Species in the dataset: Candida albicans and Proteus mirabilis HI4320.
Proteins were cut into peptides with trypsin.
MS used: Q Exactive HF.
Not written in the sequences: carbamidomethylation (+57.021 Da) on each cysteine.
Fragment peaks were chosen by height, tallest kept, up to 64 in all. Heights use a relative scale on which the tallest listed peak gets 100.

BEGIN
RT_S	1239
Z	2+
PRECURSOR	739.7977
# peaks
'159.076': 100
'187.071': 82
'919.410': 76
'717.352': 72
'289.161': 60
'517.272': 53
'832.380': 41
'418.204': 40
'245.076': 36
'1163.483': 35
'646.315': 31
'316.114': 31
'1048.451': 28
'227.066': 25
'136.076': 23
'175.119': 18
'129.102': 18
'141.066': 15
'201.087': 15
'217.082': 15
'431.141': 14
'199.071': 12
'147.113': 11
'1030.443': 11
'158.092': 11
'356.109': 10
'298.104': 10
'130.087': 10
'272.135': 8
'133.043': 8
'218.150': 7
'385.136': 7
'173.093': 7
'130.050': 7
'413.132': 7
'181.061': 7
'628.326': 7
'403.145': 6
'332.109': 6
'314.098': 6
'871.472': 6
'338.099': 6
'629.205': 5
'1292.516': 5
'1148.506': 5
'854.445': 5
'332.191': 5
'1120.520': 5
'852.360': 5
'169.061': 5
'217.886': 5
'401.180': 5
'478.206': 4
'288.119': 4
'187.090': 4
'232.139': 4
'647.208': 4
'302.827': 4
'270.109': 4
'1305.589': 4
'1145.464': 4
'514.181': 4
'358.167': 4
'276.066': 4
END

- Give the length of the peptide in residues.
  It contains 14 residues.

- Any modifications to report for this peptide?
  No reportable modification.

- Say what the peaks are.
  158.092	y1-NH3
159.076	a2
169.061	b2-H2O
173.093	int AE-CO
175.119	y1
187.071	b2
199.071	int ES-H2O
201.087	int AE
217.082	int ES
227.066	int ED-H2O
232.139	y2
245.076	int ED
272.135	y3-NH3
288.119	a3
289.161	y3
298.104	b3-H2O
314.098	int DES-H2O
316.114	b3
332.109	int DES
401.180	y4-NH3
403.145	a4
413.132	b4-H2O
418.204	y4
431.141	b4
517.272	y5
629.205	b6-H2O
646.315	y6
647.208	b6
717.352	y7
832.380	y8
919.410	y9
1030.443	y10-H2O
1048.451	y10
1145.464	y11-H2O
1163.483	y11
1292.516	y12

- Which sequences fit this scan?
  DAEDESDAEVEGGR - 99%

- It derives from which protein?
  Translation initiation factor IF-2 (infB, B4F2B9, Proteus mirabilis), residues 263 to 276.

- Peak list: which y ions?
  y1, y2, y3, y4, y5, y6, y7, y8, y9, y10, y11 and y12.

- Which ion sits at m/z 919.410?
  Peak at m/z 919.410, assigned y9: the last 9 residues (SDAEVEGGR), charge 1+.